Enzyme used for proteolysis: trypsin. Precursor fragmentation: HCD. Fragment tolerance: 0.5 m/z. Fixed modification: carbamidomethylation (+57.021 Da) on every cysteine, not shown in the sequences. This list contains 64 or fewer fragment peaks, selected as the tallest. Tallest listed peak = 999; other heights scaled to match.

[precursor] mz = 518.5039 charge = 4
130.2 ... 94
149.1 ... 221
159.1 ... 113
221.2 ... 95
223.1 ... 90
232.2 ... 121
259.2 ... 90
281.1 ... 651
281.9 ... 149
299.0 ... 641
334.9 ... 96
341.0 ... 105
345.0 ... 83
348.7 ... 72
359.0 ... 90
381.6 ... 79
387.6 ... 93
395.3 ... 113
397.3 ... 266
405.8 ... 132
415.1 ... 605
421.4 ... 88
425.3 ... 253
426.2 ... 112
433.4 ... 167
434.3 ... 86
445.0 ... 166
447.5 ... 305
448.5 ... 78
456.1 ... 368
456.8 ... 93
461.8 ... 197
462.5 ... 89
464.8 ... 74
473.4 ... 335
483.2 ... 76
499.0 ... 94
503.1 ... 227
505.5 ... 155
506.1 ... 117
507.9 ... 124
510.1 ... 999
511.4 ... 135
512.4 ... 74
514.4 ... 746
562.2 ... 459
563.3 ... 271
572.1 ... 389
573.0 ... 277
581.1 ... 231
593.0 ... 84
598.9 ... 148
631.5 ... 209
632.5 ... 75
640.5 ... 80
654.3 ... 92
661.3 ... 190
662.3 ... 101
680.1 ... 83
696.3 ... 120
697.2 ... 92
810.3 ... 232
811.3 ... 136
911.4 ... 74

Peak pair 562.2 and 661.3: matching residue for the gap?
Peak-to-peak difference 99.1; matches valine (V), residue mass 99.1.

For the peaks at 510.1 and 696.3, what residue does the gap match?
A difference of 186.2 is observed; it matches tryptophan (W), residue mass 186.1.

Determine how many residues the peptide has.
It contains 17 residues.

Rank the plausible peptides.
1. CVHIWNTQSGNLVHSYR [99%]

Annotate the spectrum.
imm. W at 159.1, a2 at 232.2, b5 2+ at 348.7, b6 2+ at 405.8, y3 at 425.3, b7 2+ at 456.1, y8 2+ at 473.4, b4 at 510.1, y4 at 562.2, y10 2+ at 581.1, y11 2+ at 631.5, y5 at 661.3, y5 13C at 662.3, b5 at 696.3, b6 at 810.3, b6 13C at 811.3, b7 at 911.4

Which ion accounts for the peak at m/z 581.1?
For m/z 581.1, the assignment is y10 2+: the last 10 residues (QSGNLVHSYR), charge 2+.

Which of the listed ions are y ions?
y3, y4, y5, y8, y10 and y11.

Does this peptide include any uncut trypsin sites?
Missed cleavages: none.

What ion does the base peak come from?
The ion b4 accounts for m/z 510.1: the first 4 residues (CVHI), charge 1+.